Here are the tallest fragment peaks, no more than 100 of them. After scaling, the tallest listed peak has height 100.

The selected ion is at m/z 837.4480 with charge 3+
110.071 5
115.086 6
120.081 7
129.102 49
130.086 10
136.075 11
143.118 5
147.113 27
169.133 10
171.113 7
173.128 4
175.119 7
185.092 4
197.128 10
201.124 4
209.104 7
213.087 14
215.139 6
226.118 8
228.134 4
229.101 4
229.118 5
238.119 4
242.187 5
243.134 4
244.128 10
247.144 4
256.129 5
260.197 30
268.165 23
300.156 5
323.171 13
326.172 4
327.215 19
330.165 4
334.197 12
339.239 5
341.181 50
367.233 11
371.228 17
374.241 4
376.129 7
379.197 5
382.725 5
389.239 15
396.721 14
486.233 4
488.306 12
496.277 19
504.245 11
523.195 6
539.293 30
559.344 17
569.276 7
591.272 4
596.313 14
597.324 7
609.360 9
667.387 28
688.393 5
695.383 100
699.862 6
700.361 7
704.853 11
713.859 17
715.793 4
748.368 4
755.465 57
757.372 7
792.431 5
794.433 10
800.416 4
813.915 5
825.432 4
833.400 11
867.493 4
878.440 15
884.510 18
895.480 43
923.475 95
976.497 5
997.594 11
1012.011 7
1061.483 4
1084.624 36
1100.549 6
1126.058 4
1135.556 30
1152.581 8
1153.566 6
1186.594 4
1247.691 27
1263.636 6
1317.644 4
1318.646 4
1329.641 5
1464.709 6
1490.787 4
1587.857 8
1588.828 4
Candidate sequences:
  LGRPDGVPMPDKYSLEPVAVELK | secure
Modified residues: none; Elemental formula: C113H184N28O34S; Mass error: -1.1 ppm; Intensity explained: 83%; Cleavages seen: 18 of 22; Protein match: Phosphoglycerate kinase 1 (PGK1, P00558); Position in protein: 64-86; Precursor neutral mass: 2509.322 Da; Order not shown by the fragments: L1-G2, P4-D5, P10-D11, P17-V18
Identified fragments: 147.113: y1 | 260.197: y2 | 389.239: y3 | 488.306: y4 | 559.344: y5 | 755.465: y7 | 884.510: y8 | 997.594: y9 | 1084.624: y10 | 1247.691: y11 | 688.393: y12^2 | 1587.857: y14 | 794.433: y14^2 | 171.113: b2 | 327.215: b3 | 539.293: b5 | 596.313: b6 | 695.383: b7 | 792.431: b8 | 396.721: b8^2 | 923.475: b9 | 1135.556: b11 | 1263.636: b12 | 713.859: b13^2 | 757.372: b14^2 | 813.915: b15^2 | 878.440: b16^2 | 976.497: b18^2 | 1012.011: b19^2 | 129.102: y1-H2O | 130.086: y1-NH3 | 242.187: y2-H2O | 371.228: y3-H2O | 704.853: b13-H2O^2 | 748.368: b14-H2O^2 | 143.118: a2 | 667.387: a7 | 895.480: a9 | 169.133: internal-VP-CO | 173.128: internal-SL-CO | 185.092: internal-PD-CO | 197.128: internal-VP | 201.124: internal-SL | 213.087: internal-PD | 215.139: internal-LE-CO | 229.101: internal-PM | 229.118: internal-VE | 243.134: internal-LE | 244.128: internal-DK | 268.165: internal-PVA | 300.156: internal-AVE | 326.172: internal-EPV | 330.165: internal-SLE | 341.181: internal-PDK | 367.233: internal-PVAV | 379.197: internal-KYS | 496.277: internal-PVAVE | 504.245: internal-PDKY | 569.276: internal-PMPDK | 591.272: internal-PDKYS | 609.360: internal-PVAVEL | 136.075: imm. Y

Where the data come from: The biological material was derived from Homo sapiens. Sample conditions: clinical group: histologically normal; time: adult; material: spinal cord; extract: basic reversed-phase peptide fractionation; method: basic reversed-phase fractionation, LTQ Orbitrap Elite; fraction: 14. Fragment ions were generated by HCD.